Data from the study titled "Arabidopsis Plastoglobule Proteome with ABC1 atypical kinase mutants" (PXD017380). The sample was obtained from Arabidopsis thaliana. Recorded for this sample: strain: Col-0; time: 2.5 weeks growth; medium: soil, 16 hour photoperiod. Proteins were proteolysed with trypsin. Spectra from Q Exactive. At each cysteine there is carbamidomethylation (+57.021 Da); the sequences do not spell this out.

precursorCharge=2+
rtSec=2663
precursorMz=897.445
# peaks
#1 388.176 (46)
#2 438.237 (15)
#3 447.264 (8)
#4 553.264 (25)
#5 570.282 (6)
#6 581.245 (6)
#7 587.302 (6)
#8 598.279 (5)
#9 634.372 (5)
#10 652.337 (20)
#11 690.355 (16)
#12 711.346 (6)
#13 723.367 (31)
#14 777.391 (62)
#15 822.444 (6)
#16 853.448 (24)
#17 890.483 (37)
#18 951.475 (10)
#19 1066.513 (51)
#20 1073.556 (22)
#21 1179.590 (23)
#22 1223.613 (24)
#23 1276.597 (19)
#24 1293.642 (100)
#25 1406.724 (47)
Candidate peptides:
1) NSWLNLDEVAVDSFGK [99%]
Formula: C80H120N20O27
Calculated mass: 1792.8632 Da
Intensity explained: 61%
Cleavages seen: 10 of 15
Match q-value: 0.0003
Observed mass: 1792.875 Da
Stretches of unproven order: N1-W3, S13-K16
Peak labels: 438.24 is y4, 553.26 is y5, 652.34 is y6, 711.35 is b6-NH3, 723.37 is y7, 822.44 is y8, 951.48 is y9, 1066.51 is y10, 1179.59 is y11, 1223.61 is b11-H2O, 1276.60 is y12-NH3, 1293.64 is y12, 1406.72 is y13